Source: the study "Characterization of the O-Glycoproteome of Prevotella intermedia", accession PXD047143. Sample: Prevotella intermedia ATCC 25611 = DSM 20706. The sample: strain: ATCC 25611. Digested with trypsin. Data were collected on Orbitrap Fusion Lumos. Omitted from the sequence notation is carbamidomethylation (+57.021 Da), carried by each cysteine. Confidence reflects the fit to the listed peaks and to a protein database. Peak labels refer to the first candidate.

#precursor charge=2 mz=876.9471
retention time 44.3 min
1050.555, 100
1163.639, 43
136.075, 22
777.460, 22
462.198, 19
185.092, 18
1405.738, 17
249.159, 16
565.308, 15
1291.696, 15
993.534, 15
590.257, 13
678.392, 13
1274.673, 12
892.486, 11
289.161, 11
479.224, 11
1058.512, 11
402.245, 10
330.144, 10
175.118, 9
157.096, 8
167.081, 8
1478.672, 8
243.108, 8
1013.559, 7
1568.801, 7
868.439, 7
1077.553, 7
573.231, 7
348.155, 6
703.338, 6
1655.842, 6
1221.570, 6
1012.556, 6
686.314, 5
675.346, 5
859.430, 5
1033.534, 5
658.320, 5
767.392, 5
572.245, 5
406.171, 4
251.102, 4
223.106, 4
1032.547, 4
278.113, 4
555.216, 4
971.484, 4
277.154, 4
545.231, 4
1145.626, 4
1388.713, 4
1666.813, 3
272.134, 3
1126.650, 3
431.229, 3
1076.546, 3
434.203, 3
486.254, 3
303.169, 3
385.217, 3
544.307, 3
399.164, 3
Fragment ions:
  175.118 y1
  289.161 y2
  402.245 y3
  565.308 y4
  678.392 y5
  777.460 y6
  892.486 y7
  993.534 y8
  1050.555 y9
  1163.639 y10
  1291.696 y11
  1405.738 y12
  1568.801 y13
  1655.842 y14
  185.092 b2
  348.155 b3
  462.198 b4
  590.257 b5
  703.338 b6
  272.134 y2-NH3
  385.217 y3-NH3
  1032.547 y9-H2O
  1033.534 y9-NH3
  1145.626 y10-H2O
  1274.673 y11-NH3
  1388.713 y12-NH3
  167.081 b2-H2O
  330.144 b3-H2O
  572.245 b5-H2O
  573.231 b5-NH3
  686.314 b6-NH3
  157.096 a2
  434.203 a4
  675.346 a6
  868.439 prec-NH3 2+
  223.106 int. SY-CO
  243.108 int. NQ
  249.159 int. LY-CO
  251.102 int. SY
  277.154 int. LY
  278.113 int. YN
  406.171 int. YNQ
  136.075 immonium Y
Candidate: PSYNQLGTDVLYINR [secure]
Chemical formula: C78H121N21O25
Monoisotopic mass: 1751.8842 Da
Error: -2.6 ppm
Bond coverage: 14 of 14
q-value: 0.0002
Measured neutral mass: 1751.880 Da